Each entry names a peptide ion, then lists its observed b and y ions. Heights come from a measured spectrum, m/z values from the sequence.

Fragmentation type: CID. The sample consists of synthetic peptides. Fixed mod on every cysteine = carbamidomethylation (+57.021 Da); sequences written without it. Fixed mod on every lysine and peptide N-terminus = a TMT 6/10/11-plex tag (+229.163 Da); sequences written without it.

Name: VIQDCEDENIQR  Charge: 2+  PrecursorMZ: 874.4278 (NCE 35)
303.178 | 2 = y2
329.239 | 28 = b1
416.262 | 2 = y3
442.323 | 24 = b2
530.305 | 29 = y4
570.381 | 20 = b3
589.741 | 1 = y9^2
659.347 | 93 = y5
685.408 | 100 = b4
774.374 | 18 = y6
845.439 | 10 = b5
903.417 | 5 = y7
974.481 | 19 = b6
1063.447 | 84 = y8
1089.508 | 91 = b7
1178.474 | 22 = y9
1218.551 | 21 = b8
1306.533 | 14 = y10
1332.594 | 12 = b9
1419.617 | 40 = y11
1445.678 | 11 = b10
1573.737 | 11 = b11

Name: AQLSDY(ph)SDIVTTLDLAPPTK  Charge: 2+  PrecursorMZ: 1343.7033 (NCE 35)
429.266 | 2 = b2
477.323 | 3 = y2
542.350 | 3 = b3
574.376 | 8 = y3
629.382 | 2 = b4
671.429 | 100 = y4
742.466 | 14 = y5
744.409 | 9 = b5
855.550 | 14 = y6
970.577 | 8 = y7
972.002 | 3 = y15^2
987.439 | 2 = b6
1074.471 | 1 = b7
1083.661 | 5 = y8
1184.709 | 5 = y9
1189.498 | 14 = b8
1285.756 | 21 = y10
1302.582 | 14 = b9
1384.825 | 6 = y11
1401.650 | 16 = b10
1497.909 | 6 = y12
1699.968 | 5 = y14
1716.829 | 2 = b13
1831.856 | 15 = b14
1942.998 | 3 = y15
1944.940 | 12 = b15

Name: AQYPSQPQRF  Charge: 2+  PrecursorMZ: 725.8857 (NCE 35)
301.207 | 23 = b1
322.187 | 3 = y2
429.266 | 53 = b2
430.225 | 7 = y7^2
450.246 | 2 = y3
511.756 | 2 = y8^2
547.299 | 35 = y4
592.329 | 66 = b3
643.346 | 73 = b9^2
675.357 | 6 = y5
689.382 | 4 = b4
762.389 | 5 = y6
776.414 | 12 = b5
859.442 | 100 = y7
904.473 | 93 = b6
1022.505 | 40 = y8
1129.584 | 9 = b8
1150.564 | 31 = y9